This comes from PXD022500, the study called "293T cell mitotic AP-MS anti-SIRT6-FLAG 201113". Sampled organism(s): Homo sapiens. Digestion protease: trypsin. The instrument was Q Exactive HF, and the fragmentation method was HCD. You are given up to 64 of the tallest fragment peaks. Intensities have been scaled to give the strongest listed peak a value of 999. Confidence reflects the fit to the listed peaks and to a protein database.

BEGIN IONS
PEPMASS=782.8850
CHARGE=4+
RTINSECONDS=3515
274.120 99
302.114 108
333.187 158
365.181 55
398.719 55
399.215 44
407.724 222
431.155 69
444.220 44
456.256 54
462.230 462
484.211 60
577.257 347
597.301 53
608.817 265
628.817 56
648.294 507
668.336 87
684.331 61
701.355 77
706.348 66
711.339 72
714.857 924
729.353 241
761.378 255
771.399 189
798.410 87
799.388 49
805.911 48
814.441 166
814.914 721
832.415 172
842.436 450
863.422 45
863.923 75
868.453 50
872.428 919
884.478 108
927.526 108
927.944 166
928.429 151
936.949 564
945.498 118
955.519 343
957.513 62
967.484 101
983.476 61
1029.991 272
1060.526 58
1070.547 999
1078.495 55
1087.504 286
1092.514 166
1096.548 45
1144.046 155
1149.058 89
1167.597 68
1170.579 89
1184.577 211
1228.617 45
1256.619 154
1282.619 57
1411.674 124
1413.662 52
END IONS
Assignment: GELRD[Carbamidomethyl]TILDWEDSLPDRDLALADEASR (low); GE[Carbamidomethyl]LRDTILDWEDSLPDRDLALADEASR (very low)
Measured neutral mass: 3127.511 Da
Ion assignments for the leading candidate: 274.120 (int. DW-CO), 302.114 (int. DW), 333.187 (y3), 365.181 (b6++), 431.155 (int. DWE), 444.220 (y4-H2O), 456.256 (b4), 462.230 (y4), 484.211 (int. PDRD), 577.257 (y5), 597.301 (int. PDRDL), 608.817 (y11++), 628.817 (b10++), 648.294 (y6), 668.336 (int. PDRDLA), 684.331 (b11-H2O++), 701.355 (a6), 706.348 (y13-NH3++), 711.339 (b6-H2O), 714.857 (y13++), 729.353 (b6), 761.378 (y7), 771.399 (y14++), 805.911 (y15-H2O++), 814.441 (a7), 814.914 (y15++), 832.415 (y8), 842.436 (b7), 863.422 (y16-H2O++), 863.923 (y16-NH3++), 872.428 (y16++), 927.526 (a8), 927.944 (y17-H2O++), 928.429 (y17-NH3++), 936.949 (y17++), 945.498 (y9), 955.519 (b8), 1029.991 (y18++), 1060.526 (y10), 1070.547 (b9), 1078.495 (y19-H2O++), 1087.504 (y19++), 1092.514 (b18++), 1144.046 (y20++), 1149.058 (b19++), 1184.577 (b20++), 1256.619 (b10), 1411.674 (y13-NH3)